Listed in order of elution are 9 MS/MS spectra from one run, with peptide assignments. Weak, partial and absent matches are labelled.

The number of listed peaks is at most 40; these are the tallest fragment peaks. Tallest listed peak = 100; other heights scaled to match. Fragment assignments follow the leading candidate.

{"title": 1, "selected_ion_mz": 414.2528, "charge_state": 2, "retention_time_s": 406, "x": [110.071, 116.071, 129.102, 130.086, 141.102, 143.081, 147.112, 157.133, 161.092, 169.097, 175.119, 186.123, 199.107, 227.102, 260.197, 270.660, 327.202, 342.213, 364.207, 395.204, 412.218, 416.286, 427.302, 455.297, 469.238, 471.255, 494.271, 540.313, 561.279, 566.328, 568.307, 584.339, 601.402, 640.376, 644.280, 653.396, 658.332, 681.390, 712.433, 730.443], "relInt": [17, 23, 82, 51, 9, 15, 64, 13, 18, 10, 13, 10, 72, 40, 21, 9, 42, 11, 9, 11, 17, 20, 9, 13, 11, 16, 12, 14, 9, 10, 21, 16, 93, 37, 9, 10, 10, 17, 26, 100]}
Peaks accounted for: 129.102: y1-H2O+ | 130.086: y1-NH3+ | 147.112: y1+ | 186.123: int GK | 199.107: a2+ | 227.102: b2+ | 260.197: y2+ | 342.213: int GKGV | 412.218: b4+ | 416.286: y4+ | 469.238: b5+ | 540.313: a6+ | 568.307: b6+ | 601.402: y6+ | 653.396: a7+ | 681.390: b7+ | 712.433: y7-H2O+ | 730.443: y7+
Ranking:
1) PEGKGVLK	0.99
Mods: none
Calculated monoisotopic mass: 826.4913 Da
From protein: Myosin regulatory light chain 2, ventricular/cardiac muscle isoform (MYL2, P10916)
Protein positions: 108-115
Order taken from the database: G3-K4

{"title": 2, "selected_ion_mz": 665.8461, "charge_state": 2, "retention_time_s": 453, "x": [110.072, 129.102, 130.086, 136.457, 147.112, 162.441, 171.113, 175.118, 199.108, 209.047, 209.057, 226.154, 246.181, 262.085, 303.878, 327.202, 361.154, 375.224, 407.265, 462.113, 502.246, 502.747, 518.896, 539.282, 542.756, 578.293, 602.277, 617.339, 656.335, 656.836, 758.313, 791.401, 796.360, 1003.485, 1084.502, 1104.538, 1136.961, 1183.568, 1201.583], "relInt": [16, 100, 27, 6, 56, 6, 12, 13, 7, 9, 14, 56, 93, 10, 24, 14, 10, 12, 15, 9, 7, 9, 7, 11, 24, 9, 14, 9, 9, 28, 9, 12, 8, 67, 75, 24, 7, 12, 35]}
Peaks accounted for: 129.102: y1-H2O+ | 130.086: y1-NH3+ | 147.112: y1+ | 171.113: int PT-CO | 199.108: int PT | 226.154: b2+ | 246.181: y2+ | 327.202: b3+ | 502.246: y9++ | 502.747: y9++ M+1 | 539.282: b5+ | 542.756: b10++ | 656.335: precursor-H2O++ | 656.836: precursor-NH3++ | 791.401: y7+ | 1003.485: y9+ | 1084.502: b10+ | 1104.538: y10+ | 1183.568: b11+ | 1201.583: y11+
Ranking:
1) KPTPDKC(cam)AADVK as its M+1 isotope	0.99
Mods: carbamidomethylation on C7
Calculated monoisotopic mass: 1328.6758 Da
From protein: Pyridoxal phosphate homeostasis protein (PLPBP, O94903)
Protein positions: 255-266
Order taken from the database: P4-D5, K6-D10

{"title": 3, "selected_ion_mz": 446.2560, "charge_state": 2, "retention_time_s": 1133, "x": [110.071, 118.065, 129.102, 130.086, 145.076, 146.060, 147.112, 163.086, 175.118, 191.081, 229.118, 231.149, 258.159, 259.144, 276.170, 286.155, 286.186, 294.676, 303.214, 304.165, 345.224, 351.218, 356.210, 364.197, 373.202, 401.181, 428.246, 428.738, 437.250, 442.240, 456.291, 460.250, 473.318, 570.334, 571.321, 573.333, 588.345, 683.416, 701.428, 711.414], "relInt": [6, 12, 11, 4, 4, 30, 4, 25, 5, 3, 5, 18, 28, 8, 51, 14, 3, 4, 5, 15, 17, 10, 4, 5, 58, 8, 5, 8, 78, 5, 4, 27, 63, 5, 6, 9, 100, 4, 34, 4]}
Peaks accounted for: 129.102: y1-H2O+ | 130.086: y1-NH3+ | 147.112: y1+ | 163.086: a1+ | 229.118: int LD | 276.170: a2+ | 286.155: b2-H2O+ | 286.186: y2-NH3+ | 294.676: y5++ | 303.214: y2+ | 304.165: b2+ | 351.218: y6++ | 364.197: b6-H2O++ | 373.202: b6++ | 401.181: b3-H2O+ | 437.250: precursor-H2O++ | 442.240: int DGIR | 456.291: y4-NH3+ | 473.318: y4+ | 570.334: y5-H2O+ | 571.321: y5-NH3+ | 588.345: y5+ | 683.416: y6-H2O+ | 701.428: y6+
Ranking:
1) W(kyn)LDGIRK	0.90
Mods: oxidation to kynurenine on W1
Calculated monoisotopic mass: 890.4974 Da
From protein: Cytochrome b-c1 complex subunit 7 (UQCRB, P14927)
Protein positions: 13-19
Order taken from the database: G4-I5

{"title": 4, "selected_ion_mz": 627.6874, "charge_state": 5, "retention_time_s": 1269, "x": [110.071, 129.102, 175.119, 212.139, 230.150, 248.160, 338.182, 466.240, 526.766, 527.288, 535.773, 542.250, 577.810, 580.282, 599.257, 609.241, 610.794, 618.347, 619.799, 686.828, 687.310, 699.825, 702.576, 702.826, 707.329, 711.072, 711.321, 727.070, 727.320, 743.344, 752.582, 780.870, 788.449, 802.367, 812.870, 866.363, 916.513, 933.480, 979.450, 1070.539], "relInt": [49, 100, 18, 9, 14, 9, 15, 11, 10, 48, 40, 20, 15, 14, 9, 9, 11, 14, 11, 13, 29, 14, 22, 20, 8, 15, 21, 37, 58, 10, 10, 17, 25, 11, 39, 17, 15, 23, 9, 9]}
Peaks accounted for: 110.071: imm. H | 175.119: y1+ | 212.139: b2-H2O+ | 230.150: b2+ | 542.250: y15+++ | 687.310: b14++ | 699.825: y13++ | 743.344: y22+++ | 780.870: y15-CH4SO++ | 802.367: y7-CH4SO+ | 812.870: y15++ | 866.363: y7+ | 979.450: y8+
Ranking:
1) KTPEGRAS(ph)PAPGSGHPEGPGAHLDM(ox)NSLDR	0.70
2) KTPEGRASPAPGS(ph)GHPEGPGAHLDM(ox)NSLDR	0.05

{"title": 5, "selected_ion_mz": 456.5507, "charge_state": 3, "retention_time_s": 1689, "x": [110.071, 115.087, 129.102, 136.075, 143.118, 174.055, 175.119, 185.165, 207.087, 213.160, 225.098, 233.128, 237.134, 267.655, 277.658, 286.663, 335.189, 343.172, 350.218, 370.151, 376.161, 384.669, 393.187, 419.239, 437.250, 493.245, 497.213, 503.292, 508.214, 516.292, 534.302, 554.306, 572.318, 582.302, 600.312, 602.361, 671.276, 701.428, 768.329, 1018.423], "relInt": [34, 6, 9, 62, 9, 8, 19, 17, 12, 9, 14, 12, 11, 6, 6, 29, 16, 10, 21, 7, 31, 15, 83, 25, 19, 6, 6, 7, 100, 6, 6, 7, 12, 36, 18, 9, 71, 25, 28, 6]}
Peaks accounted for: 110.071: imm. H | 136.075: imm. Y | 175.119: y1+ | 185.165: a2+ | 207.087: int HS-H2O | 213.160: b2+ | 225.098: int HS | 237.134: int VH | 350.218: b3+ | 376.161: y2-NH3+ | 384.669: y5++ | 393.187: y2+ | 419.239: b4-H2O+ | 437.250: b4+ | 508.214: y3+ | 572.318: a5+ | 582.302: b5-H2O+ | 600.312: b5+ | 671.276: y4+ | 768.329: y5+ | 1018.423: y7+
Ranking:
1) LVHSYPYDW(diox)R	0.90
Mods: dioxidation on W9
Calculated monoisotopic mass: 1366.6306 Da
From protein: Isoleucine--tRNA ligase, mitochondrial (IARS2, Q9NSE4)
Protein positions: 459-468
Order taken from the database: L1-V2

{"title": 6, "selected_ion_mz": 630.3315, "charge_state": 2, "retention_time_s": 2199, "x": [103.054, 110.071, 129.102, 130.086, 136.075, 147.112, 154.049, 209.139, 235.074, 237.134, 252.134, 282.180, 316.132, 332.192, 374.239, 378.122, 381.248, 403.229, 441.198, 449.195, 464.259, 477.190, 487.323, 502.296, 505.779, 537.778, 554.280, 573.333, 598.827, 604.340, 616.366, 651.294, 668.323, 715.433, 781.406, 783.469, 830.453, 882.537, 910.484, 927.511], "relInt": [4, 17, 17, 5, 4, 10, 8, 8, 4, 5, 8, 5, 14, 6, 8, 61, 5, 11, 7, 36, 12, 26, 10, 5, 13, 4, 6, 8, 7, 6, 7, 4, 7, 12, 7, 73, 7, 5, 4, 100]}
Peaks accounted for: 110.071: imm. H | 129.102: y1-H2O+ | 130.086: y1-NH3+ | 147.112: y1+ | 282.180: int PIA | 332.192: y3+ | 378.122: b3+ | 381.248: int VPIA | 403.229: y4+ | 449.195: a4+ | 477.190: b4+ | 502.296: y5+ | 573.333: y6+ | 783.469: y8+ | 882.537: y9+
Ranking:
1) C(pyrocam)PHVPIAVAGQK	0.70

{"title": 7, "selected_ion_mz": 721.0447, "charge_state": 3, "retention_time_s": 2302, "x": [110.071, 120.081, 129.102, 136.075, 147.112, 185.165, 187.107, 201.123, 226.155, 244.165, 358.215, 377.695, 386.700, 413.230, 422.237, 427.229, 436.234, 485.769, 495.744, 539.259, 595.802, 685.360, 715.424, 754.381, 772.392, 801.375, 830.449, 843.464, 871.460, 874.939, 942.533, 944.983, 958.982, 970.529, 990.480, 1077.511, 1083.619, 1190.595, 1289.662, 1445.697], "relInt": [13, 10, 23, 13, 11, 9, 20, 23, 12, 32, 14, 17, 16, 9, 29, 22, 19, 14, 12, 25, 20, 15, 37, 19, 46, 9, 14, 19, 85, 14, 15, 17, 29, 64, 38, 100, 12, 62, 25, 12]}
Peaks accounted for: 120.081: imm. F | 129.102: y1-H2O+ | 147.112: y1+ | 187.107: int SV | 201.123: int LS | 226.155: y2-H2O+ | 244.165: y2+ | 358.215: y6++ | 377.695: b7-H2O++ | 386.700: b7++ | 427.229: b8-H2O++ | 436.234: b8++ | 485.769: b9++ | 495.744: y8++ | 539.259: y9++ | 595.802: y10++ | 685.360: b6+ | 715.424: y6+ | 754.381: b7-H2O+ | 772.392: b7+ | 830.449: y7+ | 843.464: a8+ | 871.460: b8+ | 874.939: b15++ | 942.533: a9+ | 958.982: b17++ | 970.529: b9+ | 990.480: y8+ | 1077.511: y9+ | 1083.619: b10+ | 1190.595: y10+ | 1289.662: y11+ | 1445.697: b13+
Ranking:
1) TGRELQSVVLSC(cam)DFRPAPK as its M+1 isotope	0.99
Mods: carbamidomethylation on C12
Calculated monoisotopic mass: 2159.1157 Da
From protein: Obscurin (OBSCN, Q5VST9)
Protein positions: 2479-2497
Order taken from the database: T1-Q6, F14-R15, P16-A17

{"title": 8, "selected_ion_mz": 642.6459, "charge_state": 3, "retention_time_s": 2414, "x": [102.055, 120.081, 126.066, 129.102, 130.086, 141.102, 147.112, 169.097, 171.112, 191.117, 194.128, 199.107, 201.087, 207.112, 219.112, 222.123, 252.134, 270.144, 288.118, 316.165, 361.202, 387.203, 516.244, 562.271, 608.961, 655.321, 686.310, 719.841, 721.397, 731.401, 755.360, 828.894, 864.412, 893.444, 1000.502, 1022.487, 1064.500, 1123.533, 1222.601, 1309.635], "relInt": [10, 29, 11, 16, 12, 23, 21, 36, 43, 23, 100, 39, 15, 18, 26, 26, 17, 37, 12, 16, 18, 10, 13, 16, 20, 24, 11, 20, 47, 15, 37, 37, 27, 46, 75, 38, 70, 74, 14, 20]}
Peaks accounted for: 102.055: imm. E | 120.081: imm. F | 129.102: y1-H2O+ | 130.086: y1-NH3+ | 141.102: int PA-CO | 147.112: y1+ | 169.097: int PA | 171.112: a2+ | 191.117: int AF-CO | 199.107: b2+ | 201.087: int AE | 219.112: int AF | 252.134: b3-H2O+ | 270.144: b3+ | 288.118: int AES | 316.165: int PAF | 361.202: y5++ | 387.203: int PAFA | 516.244: int PAFAE | 562.271: y9++ | 608.961: y16+++ | 655.321: y11++ | 686.310: b7-H2O+ | 719.841: y12++ | 721.397: y5+ | 755.360: y13++ | 828.894: y14++ | 864.412: y15++ | 893.444: y7+ | 1022.487: y8+ | 1123.533: y9+ | 1222.601: y10+ | 1309.635: y11+
Ranking:
1) TPAFAESVTEGDVRW(kyn)EK	0.85
Mods: oxidation to kynurenine on W15
Calculated monoisotopic mass: 1924.9167 Da
From protein: Dihydrolipoyllysine-residue succinyltransferase component of 2-oxoglutarate dehydrogenase complex, mitochondrial (DLST, P36957)
Protein positions: 75-91
Order taken from the database: G11-D12, V13-E16

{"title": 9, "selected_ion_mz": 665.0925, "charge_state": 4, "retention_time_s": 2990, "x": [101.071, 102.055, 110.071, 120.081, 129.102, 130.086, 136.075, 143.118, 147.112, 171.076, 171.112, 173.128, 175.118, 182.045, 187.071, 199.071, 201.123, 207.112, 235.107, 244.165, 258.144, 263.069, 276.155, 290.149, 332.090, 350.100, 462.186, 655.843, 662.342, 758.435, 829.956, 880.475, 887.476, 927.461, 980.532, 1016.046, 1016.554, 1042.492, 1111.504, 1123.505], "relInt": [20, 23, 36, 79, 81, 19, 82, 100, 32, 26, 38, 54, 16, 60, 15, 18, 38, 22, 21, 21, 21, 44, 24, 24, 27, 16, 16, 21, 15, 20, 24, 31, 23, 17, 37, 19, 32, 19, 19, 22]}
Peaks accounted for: 101.071: imm. Q | 102.055: imm. E | 129.102: y1-H2O+ | 130.086: y1-NH3+ | 136.075: imm. Y | 147.112: y1+ | 199.071: b2-CH4SO+ | 244.165: y2+ | 263.069: b2+ | 332.090: b3-H2O+ | 350.100: b3+ | 758.435: y7+ | 829.956: y15++ | 880.475: y16++ | 887.476: y8+ | 980.532: y18++ | 1016.046: y19++ | 1016.554: y19++ M+1
Ranking:
1) DM(ox)SLYASLTSEKVQSLEGEKLSPK as its M+1 isotope	0.90
Mods: oxidation on M2
Calculated monoisotopic mass: 2655.3313 Da
From protein: Microtubule-associated protein 1B (MAP1B, P46821)
Protein positions: 1758-1781
Order taken from the database: D1-M2, L4-Y5, S7-L8, S10-L16, G18-S22

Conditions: Organism(s): Homo sapiens. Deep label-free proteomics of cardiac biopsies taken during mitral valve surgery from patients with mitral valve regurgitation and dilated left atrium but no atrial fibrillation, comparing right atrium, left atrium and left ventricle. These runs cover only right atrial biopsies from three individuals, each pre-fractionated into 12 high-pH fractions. Tissue homogenized, TCA precipitated, reduced/alkylated, Lys-C/trypsin in-solution digest, C18 SepPak desalting, high-pH reversed-phase prefractionation into 12 fractions; nano-LC C18 1 h gradient, Q Exactive HF, positive ESI, data-dependent Top12 HCD. Sample conditions: material: right atrium biopsy; clinical group: mitral valve regurgitation; fraction: 3. The proteins had been digested by trypsin. The fragmentation method was HCD.